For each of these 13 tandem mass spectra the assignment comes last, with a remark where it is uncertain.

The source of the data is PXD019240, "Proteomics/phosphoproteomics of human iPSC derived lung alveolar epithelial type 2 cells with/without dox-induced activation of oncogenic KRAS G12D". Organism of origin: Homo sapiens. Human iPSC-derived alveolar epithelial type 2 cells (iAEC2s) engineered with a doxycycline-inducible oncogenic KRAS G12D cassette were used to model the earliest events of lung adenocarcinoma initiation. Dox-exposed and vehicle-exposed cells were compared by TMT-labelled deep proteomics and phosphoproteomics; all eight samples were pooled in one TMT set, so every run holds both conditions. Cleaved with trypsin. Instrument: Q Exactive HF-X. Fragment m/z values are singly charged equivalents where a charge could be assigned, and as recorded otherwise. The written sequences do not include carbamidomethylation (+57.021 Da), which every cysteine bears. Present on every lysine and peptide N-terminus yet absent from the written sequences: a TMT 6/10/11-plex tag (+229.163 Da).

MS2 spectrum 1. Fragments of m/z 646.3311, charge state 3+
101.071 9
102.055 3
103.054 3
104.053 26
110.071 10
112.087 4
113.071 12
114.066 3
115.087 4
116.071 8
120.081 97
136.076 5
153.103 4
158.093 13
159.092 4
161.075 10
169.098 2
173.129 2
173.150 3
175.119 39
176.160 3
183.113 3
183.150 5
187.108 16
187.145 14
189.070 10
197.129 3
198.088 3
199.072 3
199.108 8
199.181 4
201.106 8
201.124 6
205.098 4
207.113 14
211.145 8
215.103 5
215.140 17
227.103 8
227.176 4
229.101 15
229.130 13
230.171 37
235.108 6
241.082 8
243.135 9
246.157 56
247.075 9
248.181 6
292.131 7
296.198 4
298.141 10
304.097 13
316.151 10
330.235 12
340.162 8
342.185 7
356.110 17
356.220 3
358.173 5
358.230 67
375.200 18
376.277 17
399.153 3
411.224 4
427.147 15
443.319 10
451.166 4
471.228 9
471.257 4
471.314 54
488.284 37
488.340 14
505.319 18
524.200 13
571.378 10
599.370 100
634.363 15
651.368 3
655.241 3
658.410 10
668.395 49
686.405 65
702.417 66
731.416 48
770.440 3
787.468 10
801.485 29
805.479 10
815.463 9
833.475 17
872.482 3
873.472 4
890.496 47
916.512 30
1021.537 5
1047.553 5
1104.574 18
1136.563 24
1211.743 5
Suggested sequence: unknown

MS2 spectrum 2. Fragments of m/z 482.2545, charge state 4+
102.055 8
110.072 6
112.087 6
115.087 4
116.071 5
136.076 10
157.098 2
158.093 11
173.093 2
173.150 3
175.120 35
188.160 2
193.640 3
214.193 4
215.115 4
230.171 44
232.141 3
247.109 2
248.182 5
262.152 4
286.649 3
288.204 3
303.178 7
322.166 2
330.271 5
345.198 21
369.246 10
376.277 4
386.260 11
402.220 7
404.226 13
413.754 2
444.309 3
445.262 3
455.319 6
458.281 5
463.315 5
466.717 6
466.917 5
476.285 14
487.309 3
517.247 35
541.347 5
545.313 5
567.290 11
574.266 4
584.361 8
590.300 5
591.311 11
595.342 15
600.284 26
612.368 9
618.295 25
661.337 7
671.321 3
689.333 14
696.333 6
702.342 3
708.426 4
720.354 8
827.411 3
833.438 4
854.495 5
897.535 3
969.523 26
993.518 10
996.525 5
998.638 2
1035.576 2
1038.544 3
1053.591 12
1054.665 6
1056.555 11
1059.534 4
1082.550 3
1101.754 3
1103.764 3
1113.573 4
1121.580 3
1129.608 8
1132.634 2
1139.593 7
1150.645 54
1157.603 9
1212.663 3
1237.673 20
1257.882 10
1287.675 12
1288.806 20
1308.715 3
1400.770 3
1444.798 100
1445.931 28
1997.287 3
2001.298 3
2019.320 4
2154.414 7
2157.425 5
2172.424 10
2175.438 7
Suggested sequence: DLFGGRLTSDM[+15.9949]IAER
Conf.: 0.45
Runners-up: other (confidence 0.55)
Peak identities:
102.055 → imm. E
112.087 → imm. R-17
158.093 → y1-17
175.120 → y1
230.171 → tag ion
345.198 → b1
458.281 → b2
545.313 → b8^2
618.295 → y5-17
661.337 → y12^2

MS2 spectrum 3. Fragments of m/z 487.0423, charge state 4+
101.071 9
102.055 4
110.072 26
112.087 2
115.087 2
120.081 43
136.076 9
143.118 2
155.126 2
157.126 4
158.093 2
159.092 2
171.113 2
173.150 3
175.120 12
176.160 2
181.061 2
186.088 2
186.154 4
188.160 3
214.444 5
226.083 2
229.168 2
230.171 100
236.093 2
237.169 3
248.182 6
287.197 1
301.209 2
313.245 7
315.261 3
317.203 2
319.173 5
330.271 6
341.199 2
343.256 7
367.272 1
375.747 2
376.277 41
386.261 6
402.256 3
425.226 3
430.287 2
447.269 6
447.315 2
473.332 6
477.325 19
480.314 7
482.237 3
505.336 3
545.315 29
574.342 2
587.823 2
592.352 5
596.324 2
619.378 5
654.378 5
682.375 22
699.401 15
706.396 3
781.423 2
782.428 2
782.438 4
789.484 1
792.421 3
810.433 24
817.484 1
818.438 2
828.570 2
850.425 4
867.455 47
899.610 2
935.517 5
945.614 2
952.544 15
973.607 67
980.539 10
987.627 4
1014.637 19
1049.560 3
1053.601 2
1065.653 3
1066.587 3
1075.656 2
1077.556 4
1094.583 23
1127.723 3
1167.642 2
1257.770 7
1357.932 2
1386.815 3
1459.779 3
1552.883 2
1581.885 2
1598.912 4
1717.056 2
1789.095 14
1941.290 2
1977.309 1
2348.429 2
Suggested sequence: none found

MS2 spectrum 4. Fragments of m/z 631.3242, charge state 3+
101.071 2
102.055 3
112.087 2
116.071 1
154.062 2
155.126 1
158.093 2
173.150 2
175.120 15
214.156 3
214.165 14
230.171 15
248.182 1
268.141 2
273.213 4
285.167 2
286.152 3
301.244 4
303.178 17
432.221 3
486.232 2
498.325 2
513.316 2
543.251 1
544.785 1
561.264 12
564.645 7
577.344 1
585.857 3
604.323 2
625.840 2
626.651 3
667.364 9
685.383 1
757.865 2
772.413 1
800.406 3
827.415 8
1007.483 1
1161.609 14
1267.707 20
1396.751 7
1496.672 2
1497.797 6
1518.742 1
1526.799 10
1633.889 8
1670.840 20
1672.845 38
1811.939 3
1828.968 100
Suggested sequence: unknown

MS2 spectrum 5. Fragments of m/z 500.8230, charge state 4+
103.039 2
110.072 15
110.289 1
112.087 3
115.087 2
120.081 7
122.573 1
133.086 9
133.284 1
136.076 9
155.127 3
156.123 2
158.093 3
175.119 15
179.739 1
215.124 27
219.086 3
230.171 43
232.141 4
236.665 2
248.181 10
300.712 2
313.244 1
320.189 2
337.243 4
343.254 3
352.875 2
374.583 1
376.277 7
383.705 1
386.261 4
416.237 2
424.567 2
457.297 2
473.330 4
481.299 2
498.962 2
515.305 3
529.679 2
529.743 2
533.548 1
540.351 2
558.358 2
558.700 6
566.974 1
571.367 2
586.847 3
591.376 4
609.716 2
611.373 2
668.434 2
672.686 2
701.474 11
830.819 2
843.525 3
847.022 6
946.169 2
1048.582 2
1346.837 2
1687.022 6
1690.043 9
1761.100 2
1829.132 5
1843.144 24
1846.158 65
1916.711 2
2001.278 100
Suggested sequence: unidentified

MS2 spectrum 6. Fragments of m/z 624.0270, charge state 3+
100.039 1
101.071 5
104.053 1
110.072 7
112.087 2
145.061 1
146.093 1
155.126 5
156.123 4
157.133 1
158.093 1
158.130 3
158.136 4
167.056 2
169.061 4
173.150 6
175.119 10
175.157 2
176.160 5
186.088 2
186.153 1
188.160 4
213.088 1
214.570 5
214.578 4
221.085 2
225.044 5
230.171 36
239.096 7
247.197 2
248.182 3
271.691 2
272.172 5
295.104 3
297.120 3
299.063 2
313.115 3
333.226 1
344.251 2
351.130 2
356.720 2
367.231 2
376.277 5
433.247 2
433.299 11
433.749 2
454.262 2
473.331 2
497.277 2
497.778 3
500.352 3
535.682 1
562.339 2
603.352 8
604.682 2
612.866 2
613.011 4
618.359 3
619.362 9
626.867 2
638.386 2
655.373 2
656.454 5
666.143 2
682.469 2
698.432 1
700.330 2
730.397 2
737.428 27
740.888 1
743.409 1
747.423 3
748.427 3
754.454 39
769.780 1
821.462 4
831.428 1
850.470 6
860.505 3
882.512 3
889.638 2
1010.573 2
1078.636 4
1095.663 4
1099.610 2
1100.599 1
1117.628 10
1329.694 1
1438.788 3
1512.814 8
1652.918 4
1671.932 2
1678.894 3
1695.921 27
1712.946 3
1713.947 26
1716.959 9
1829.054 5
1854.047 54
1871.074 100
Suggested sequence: no confident match

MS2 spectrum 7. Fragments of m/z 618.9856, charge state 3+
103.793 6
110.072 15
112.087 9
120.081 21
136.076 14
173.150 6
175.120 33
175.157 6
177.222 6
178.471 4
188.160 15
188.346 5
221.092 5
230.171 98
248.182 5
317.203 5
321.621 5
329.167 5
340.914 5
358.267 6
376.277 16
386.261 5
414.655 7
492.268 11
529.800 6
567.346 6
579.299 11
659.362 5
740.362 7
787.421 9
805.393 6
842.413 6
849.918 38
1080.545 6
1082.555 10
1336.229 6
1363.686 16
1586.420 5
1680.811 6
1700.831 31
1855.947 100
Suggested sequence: FDSPESAEKACR
Conf.: 0.60
Runners-up: other (confidence 0.40)
Peak identities:
112.087 → imm. R-17
120.081 → imm. F
175.120 → y1
230.171 → tag ion
492.268 → b2
579.299 → b3
805.393 → b5
1363.686 → y10

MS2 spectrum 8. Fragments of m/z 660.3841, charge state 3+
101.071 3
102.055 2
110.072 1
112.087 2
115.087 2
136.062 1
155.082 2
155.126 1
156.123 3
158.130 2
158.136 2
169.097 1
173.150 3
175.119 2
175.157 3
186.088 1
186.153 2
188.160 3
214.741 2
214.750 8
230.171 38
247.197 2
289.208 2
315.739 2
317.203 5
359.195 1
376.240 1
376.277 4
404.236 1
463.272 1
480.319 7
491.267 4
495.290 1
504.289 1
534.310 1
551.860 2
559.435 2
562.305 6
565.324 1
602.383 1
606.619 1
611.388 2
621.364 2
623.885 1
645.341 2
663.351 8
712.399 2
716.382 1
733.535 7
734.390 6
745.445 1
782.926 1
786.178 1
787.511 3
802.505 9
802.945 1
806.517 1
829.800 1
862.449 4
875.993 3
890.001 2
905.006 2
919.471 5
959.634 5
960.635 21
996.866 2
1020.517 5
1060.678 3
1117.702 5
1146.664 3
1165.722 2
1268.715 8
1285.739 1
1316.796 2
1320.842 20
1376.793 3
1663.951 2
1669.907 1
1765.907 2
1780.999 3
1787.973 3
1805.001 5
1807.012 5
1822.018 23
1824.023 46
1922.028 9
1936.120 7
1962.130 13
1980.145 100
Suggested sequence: none found

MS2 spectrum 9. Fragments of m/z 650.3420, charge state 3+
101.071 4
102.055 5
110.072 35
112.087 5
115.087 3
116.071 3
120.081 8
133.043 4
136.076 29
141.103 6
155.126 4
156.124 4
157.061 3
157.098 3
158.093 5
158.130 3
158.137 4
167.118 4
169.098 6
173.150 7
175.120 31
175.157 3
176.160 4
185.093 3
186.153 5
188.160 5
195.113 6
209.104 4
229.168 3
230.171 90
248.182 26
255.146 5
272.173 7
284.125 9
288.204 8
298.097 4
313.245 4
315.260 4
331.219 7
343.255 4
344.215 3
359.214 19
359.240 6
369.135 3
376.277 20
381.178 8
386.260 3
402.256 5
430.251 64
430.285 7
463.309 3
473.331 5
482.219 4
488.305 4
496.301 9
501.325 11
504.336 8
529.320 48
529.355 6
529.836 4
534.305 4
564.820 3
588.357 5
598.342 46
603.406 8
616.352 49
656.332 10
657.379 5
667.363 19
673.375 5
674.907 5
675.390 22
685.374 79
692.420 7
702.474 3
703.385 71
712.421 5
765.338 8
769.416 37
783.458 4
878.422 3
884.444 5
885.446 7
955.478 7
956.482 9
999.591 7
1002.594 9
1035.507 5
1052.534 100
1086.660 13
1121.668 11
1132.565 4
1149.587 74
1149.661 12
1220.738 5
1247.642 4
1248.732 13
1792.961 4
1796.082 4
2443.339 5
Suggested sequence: none found

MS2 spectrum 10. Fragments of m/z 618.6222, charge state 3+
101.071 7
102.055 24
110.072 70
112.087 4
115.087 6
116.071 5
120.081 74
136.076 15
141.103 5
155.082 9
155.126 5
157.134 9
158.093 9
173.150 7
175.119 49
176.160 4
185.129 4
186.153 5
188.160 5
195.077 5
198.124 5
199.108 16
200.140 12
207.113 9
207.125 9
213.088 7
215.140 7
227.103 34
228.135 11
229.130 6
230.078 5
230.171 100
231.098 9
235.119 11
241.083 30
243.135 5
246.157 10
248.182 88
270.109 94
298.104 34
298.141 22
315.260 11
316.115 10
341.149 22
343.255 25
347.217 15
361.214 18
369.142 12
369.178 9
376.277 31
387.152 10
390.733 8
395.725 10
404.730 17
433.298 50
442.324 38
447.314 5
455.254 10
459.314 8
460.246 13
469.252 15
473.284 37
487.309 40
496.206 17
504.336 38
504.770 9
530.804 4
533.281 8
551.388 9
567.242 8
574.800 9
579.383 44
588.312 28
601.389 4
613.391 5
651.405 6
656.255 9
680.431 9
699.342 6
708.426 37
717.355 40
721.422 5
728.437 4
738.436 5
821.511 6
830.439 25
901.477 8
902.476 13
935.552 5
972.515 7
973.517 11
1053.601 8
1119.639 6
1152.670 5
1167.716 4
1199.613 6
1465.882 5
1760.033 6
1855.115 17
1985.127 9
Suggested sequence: unknown

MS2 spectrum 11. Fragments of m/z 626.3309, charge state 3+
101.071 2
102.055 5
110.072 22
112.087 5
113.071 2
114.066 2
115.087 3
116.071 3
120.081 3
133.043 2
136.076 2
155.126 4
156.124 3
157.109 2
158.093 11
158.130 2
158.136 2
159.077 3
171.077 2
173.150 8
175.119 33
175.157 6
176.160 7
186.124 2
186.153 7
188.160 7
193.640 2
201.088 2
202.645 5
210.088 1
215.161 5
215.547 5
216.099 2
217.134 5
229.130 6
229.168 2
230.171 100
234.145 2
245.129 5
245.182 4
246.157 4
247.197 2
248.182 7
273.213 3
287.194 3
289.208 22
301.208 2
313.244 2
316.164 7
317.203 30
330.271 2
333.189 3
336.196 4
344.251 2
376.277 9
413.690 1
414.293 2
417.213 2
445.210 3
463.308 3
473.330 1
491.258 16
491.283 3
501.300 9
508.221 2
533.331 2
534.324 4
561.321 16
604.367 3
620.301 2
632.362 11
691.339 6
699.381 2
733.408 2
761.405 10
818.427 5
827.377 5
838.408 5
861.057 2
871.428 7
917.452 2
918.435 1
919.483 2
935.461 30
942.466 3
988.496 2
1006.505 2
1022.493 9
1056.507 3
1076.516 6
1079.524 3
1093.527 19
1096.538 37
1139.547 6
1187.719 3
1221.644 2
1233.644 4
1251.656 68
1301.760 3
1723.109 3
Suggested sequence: no reliable match

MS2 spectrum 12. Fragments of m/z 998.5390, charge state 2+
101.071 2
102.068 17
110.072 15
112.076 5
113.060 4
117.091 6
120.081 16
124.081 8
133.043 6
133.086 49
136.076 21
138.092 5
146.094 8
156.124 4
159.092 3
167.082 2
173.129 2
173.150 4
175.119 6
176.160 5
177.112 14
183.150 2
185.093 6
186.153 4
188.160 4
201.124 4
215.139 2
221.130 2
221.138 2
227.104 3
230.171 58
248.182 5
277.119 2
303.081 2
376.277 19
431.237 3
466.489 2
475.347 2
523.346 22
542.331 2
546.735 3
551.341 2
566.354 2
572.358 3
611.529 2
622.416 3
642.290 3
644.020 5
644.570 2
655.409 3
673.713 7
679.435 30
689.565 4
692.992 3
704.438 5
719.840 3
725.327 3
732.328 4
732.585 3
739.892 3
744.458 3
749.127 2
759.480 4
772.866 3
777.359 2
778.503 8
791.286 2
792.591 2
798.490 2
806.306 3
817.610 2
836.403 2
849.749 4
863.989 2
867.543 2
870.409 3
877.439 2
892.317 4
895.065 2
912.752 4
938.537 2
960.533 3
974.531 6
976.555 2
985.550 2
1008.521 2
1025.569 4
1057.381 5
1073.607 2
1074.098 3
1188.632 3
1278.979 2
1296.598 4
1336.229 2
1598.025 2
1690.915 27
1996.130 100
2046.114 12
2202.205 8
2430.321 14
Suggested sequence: no confident match

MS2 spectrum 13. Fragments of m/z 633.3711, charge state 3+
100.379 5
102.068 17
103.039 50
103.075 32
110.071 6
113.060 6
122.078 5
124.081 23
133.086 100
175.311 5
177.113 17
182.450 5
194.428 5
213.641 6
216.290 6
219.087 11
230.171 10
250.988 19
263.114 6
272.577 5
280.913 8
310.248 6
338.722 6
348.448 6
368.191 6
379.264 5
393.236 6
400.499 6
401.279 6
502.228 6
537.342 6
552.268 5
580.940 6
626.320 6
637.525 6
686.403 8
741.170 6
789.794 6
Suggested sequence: no peptide assigned